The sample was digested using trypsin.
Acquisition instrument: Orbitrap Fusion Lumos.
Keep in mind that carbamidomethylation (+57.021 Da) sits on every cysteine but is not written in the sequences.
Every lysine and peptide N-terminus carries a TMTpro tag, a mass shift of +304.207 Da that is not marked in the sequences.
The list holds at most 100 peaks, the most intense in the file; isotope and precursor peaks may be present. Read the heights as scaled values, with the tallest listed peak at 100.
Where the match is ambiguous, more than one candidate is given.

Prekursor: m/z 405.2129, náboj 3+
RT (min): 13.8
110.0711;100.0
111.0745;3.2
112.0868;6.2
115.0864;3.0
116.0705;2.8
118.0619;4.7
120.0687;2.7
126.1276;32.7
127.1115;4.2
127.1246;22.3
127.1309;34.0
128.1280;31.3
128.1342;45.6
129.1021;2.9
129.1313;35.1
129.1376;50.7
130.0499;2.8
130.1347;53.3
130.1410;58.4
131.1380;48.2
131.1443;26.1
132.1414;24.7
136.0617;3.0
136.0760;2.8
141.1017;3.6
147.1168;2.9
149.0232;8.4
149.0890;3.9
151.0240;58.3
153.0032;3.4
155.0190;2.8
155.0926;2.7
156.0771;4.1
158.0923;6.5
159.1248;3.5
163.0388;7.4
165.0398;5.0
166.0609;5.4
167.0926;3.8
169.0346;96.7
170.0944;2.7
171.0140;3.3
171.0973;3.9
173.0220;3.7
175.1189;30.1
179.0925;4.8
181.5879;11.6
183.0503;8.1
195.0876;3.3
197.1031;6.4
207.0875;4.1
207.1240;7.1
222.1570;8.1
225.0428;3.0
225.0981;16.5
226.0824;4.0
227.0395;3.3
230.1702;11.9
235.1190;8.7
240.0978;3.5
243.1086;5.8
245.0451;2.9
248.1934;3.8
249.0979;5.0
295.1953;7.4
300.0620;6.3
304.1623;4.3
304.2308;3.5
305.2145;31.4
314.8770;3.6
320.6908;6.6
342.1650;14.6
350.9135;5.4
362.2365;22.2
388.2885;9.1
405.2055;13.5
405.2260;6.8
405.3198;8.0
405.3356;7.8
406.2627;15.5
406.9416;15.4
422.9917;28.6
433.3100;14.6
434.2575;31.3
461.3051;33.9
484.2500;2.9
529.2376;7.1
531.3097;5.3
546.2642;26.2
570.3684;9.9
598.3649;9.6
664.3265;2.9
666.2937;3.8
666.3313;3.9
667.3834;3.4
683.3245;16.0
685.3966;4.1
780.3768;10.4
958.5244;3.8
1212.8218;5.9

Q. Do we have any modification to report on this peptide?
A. None.

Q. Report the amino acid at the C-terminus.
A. Arginine, R.

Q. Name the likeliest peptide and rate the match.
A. EPHNQER
Assignment confidence: secure

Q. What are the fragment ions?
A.
110.0711,imm. H
111.0745,imm. H 13C
112.0868,imm. R-NH3
126.1276,reporter ion
127.1246,reporter ion
127.1309,reporter ion
128.1280,reporter ion
128.1342,reporter ion
129.1313,reporter ion
129.1376,reporter ion
130.1347,reporter ion
130.1410,reporter ion
131.1380,reporter ion
131.1443,reporter ion
132.1414,reporter ion
158.0923,y1-NH3
175.1189,y1
304.1623,y2
305.2145,whole tag
342.1650,y5++
434.2575,b1
529.2376,y4-NH3
531.3097,b2
546.2642,y4
666.2937,y5-NH3
683.3245,y5
780.3768,y6

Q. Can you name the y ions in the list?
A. y1, y2, y4, y5 and y6.

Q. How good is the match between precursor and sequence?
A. With a calculated m/z of 405.2130, the error comes to -0.3 ppm.

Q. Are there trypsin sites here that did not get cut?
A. No missed sites.

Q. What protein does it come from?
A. Protein ELYS (Ahctf1, Q8CJF7), residues 1627 to 1633.